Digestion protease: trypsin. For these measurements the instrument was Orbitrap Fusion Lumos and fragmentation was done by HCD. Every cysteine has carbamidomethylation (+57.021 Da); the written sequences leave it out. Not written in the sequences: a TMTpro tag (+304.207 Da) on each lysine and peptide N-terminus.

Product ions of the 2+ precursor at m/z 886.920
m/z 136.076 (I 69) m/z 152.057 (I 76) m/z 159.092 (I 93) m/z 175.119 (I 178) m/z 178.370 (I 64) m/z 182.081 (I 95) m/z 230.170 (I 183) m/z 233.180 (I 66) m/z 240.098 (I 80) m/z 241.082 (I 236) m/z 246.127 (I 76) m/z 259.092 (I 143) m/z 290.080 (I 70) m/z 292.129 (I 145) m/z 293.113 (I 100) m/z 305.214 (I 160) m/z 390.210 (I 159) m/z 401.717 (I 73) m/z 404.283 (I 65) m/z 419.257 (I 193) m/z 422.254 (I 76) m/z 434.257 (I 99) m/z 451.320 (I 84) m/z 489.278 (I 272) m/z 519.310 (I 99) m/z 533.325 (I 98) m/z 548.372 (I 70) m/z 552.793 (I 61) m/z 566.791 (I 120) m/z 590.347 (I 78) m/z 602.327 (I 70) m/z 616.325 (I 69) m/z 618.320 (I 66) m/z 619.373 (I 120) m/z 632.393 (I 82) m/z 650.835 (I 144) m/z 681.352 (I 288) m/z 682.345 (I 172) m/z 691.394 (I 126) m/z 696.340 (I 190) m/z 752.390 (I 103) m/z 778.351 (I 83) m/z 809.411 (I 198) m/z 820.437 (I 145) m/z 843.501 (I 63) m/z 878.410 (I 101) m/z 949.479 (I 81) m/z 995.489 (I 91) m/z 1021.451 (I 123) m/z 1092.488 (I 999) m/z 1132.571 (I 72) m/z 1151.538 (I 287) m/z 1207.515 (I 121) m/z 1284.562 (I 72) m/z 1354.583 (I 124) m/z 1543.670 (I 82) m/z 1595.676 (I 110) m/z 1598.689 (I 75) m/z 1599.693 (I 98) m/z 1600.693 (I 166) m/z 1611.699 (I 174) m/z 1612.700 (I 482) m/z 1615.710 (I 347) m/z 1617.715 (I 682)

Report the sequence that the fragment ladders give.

The precursor m/z of 886.920 at charge 2+ translates to a neutral mass of 1771.825 Da.

y series, read from the C-terminus, starting from water plus a proton (19.018):
y1 175.119: +156.101 = R
y ion 390.210: +215.091 = a gap, perhaps N + T, or Q + S
y ion 489.278: +99.068 = V
y ion 618.320: +129.042 = E
y ion 778.351: +160.031 = C(+57.02)
y ion 1021.451: +243.100 = a gap, perhaps D + Q, or E + N, or G + W
y ion 1092.488: +71.037 = A
y ion 1207.515: +115.027 = D
y ion 1354.583: +147.068 = F
Between the last y ion and the whole peptide (MH+): 418.25 = N with the terminal +304.21

Reading the b ions from the N-terminus, with a proton (1.007) as the start:
b1 419.257: +418.250 = N with the terminal +304.21
b3 681.352: +262.095 = a gap, perhaps D + F, or M + M
b4 752.390: +71.038 = A
b5 809.411: +57.021 = G
b6 995.489: +186.078 = W
b8 1284.562: +289.073 = a gap, perhaps C(+57.02) + E

Reading, N- to C-terminus: NFDAGWCEV[gap 215.091]R (unresolved stretches are given as masses).

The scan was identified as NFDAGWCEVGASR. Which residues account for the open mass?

Gap 215.091 -> GAS (215.091)
Peptide mass: 1771.827 Da (calculated).

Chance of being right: 0.99
Explained peaks: 1092.488 [y10]; 681.352 [b3]; 489.278 [y5]; 809.411 [b5]; 419.257 [b1]; 175.119 [y1]; 305.214 [tag ion]; 390.210 [y4]; 1354.583 [y12]; 1021.451 [y9]; 1207.515 [y11]; 752.390 [b4]; 878.410 [parent-NH3++]; 159.092 [imm W]; 995.489 [b6]; 778.351 [y7]; 1284.562 [b8]; 618.320 [y6]